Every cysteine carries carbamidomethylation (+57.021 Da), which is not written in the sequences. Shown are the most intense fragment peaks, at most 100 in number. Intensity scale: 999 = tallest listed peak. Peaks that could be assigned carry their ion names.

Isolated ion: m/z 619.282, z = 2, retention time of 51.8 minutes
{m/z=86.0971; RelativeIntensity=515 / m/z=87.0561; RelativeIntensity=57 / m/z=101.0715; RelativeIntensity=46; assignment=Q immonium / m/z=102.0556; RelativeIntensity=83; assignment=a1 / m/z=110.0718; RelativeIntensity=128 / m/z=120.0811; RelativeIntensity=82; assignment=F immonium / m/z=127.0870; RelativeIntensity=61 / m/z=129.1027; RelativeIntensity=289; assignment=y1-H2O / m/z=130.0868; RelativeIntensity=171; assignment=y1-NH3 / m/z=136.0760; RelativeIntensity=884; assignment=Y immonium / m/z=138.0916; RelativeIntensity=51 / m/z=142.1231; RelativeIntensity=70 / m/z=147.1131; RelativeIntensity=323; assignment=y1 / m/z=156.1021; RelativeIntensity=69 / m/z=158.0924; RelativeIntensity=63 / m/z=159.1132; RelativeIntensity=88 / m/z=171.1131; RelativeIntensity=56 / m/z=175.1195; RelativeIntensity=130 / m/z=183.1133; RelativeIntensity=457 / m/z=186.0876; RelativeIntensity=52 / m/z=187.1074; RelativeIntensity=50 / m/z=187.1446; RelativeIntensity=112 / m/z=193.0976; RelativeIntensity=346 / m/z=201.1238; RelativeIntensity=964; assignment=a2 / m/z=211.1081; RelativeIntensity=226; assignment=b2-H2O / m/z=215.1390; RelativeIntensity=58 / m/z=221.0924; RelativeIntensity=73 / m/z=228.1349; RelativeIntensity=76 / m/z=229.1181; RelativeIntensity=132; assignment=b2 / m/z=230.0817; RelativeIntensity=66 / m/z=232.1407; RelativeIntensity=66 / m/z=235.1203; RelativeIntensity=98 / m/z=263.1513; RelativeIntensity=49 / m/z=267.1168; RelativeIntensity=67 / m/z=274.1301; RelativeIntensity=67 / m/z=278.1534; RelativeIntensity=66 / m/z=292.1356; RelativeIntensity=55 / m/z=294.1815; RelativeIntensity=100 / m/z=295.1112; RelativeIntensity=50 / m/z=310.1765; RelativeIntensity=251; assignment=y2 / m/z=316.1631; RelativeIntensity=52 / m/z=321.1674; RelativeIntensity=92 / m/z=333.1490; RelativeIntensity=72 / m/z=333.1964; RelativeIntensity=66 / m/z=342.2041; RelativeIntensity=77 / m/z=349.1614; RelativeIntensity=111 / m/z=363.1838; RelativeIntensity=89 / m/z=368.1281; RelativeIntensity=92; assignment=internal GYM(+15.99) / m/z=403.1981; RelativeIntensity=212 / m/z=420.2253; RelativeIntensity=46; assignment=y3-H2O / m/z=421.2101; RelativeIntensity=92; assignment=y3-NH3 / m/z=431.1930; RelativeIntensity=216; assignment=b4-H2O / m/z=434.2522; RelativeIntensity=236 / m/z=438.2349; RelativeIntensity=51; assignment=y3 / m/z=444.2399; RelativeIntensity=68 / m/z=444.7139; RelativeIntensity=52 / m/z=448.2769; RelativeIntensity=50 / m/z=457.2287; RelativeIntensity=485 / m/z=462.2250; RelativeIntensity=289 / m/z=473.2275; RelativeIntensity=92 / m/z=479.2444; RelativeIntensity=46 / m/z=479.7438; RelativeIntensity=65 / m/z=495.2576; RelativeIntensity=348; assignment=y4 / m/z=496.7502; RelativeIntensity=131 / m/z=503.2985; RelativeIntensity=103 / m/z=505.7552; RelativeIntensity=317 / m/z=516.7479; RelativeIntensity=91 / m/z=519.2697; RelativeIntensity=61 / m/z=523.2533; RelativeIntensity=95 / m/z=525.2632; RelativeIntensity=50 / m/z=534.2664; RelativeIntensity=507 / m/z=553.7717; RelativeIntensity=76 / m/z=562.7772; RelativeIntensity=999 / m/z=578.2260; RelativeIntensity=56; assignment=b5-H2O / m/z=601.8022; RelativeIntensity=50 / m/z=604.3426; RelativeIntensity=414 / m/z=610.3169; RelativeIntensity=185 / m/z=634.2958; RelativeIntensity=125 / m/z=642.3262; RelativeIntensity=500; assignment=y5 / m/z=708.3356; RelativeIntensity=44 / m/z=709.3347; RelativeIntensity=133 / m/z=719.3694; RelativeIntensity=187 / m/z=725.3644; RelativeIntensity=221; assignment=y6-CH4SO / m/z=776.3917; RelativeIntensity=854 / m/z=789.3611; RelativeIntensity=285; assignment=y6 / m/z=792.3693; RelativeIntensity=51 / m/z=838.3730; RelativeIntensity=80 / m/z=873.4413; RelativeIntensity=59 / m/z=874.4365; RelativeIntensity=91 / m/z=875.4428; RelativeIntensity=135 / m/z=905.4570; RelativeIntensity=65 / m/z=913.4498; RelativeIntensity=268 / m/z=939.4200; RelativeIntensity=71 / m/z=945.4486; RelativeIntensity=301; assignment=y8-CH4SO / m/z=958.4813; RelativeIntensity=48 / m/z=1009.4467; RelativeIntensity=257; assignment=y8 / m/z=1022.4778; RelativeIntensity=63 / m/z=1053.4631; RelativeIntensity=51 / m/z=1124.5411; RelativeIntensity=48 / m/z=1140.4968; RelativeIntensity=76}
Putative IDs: {"EVGYM(+15.99)FGQYK": 0.99}
Modifications: oxidation on M5
Share of listed intensity explained: 35%
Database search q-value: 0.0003
Protein match: Glutamate dehydrogenase (PBR_2093, D8DY57)
Protein positions: 171-180
Taxon: Segatella baroniae
Order taken from the database: E1-V2, G3-Y4

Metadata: The specimen is from Segatella baroniae B14. Sample conditions: strain: B14; material: cells; medium: M2-B. For digestion, trypsin was used. The fragmentation method was HCD, and the measurements were made on Q Exactive HF.